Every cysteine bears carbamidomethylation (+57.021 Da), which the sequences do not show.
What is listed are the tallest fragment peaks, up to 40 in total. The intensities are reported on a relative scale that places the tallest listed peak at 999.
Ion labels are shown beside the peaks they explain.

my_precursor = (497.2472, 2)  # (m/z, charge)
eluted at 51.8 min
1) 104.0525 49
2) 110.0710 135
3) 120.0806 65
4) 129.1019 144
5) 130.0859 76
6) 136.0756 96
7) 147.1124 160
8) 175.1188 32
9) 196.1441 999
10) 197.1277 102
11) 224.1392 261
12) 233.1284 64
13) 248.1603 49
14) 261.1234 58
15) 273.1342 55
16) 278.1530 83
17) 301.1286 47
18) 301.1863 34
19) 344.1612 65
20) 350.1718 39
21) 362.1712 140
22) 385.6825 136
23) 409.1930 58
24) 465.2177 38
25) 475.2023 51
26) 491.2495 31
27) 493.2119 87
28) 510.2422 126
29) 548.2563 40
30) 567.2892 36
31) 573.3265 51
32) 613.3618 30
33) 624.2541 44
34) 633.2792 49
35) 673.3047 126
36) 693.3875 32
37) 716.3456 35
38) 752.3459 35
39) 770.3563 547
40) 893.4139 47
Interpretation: unidentified

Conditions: The material is from Homo sapiens. Sample details: material: retinal pigment epithelium, organelle-enriched fraction; clinical group: no AMD (Minnesota Grading System stage 1). enzyme=trypsin. Mass spectrometer: Orbitrap Fusion Lumos.